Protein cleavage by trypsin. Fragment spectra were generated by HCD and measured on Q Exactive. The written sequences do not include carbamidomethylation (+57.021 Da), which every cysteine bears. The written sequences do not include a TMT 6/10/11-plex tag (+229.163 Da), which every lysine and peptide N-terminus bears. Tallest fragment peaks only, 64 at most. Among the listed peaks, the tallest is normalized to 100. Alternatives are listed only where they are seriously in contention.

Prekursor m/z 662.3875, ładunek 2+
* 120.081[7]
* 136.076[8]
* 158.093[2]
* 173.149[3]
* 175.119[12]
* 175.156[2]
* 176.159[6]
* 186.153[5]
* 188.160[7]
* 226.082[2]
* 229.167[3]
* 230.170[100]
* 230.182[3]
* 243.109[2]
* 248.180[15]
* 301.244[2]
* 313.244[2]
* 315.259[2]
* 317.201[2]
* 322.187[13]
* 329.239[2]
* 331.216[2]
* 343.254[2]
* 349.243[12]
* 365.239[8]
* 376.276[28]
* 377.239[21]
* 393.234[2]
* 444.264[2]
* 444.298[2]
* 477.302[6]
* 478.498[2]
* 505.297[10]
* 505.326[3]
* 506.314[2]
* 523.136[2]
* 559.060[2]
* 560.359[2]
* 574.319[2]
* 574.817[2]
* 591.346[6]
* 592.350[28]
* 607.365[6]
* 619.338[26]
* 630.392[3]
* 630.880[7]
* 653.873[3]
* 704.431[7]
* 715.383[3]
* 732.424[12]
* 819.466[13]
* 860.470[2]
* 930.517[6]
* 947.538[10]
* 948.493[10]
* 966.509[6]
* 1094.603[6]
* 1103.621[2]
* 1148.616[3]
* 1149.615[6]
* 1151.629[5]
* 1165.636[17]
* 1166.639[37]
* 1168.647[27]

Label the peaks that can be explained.
y1 +K = 376.276 | y3 +SE = 592.350 | y6 +QNI = 947.538 | b1 +F = 377.239 | b2 +Q = 505.297 | b3 +N = 619.338 | b4 +I = 732.424 | b6 +SE = 948.493 | y6-NH3 = 930.517 | a1 = 349.243 | a2 = 477.302 | a3 = 591.346 | a4 = 704.431 | precursor-NH3^2+ = 653.873 | immonium F = 120.081 | cleaved tag = 230.170

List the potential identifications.
FQNISEK, probability 99%